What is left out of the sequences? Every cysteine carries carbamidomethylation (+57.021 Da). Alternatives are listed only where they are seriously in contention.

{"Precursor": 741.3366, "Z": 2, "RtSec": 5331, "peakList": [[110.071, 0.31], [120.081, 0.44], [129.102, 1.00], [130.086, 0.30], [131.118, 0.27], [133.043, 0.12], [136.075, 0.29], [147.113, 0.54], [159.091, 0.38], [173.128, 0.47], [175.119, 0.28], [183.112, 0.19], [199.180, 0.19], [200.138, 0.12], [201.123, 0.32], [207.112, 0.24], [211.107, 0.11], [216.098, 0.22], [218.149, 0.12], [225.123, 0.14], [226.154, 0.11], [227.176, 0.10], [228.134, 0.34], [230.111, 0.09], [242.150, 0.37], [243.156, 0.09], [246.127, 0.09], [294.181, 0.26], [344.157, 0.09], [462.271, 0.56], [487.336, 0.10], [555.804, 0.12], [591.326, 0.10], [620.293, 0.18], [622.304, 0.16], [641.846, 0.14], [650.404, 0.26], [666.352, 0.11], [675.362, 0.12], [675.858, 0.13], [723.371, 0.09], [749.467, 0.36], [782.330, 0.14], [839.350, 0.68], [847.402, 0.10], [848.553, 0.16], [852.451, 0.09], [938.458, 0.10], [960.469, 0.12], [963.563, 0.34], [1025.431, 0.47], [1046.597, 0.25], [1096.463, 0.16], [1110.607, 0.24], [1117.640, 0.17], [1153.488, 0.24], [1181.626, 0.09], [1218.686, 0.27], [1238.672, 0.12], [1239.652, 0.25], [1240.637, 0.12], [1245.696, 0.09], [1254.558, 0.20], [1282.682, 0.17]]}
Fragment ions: y(1) +K at 147.113 | y(2) +A at 218.149 | y(4) +PF at 462.271 | y(5) +C at 622.304 | y(6) +C at 782.330 | y(7) +G at 839.350 | y(8) +W at 1025.431 | y(9) +A at 1096.463 | y(10) +G at 1153.488 | b(2) +LN at 228.134 | y(1)-H2O at 129.102 | y(1)-NH3 at 130.086 | y(2)-NH3 at 201.123 | b(2)-NH3 at 211.107 | a(2) at 200.138 | internal TGA at 230.111 | internal NTGA at 344.157 | F immonium at 120.081 | C(cam) immonium at 133.043 | W immonium at 159.091
Possible peptides:
* LNTGAWGCCPFAK	firm
Chemical formula: C65H96N18O18S2; Monoisotopic mass: 1480.6591 Da; Precursor mass error: -0.3 ppm; Explained intensity: 44%; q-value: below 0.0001; Taxon: Mus musculus; Precursor neutral mass: 1480.659 Da; Order not shown by the fragments: L1-N2, P10-F11
Probably co-isolated: TVTAM[+15.9949]DVVYALKR, 2+, precursor 741.90. Ions: y(1) at 175.119 | y(4) at 487.336 | y(6) at 749.467 | y(8) at 963.563 | y(10) at 1181.626 | y(11) at 1282.682

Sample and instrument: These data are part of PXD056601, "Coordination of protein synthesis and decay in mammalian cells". Sample: Mus musculus. Enzyme used for proteolysis: trypsin. Peptides were fragmented with HCD and the spectra were recorded on Orbitrap Exploris 480.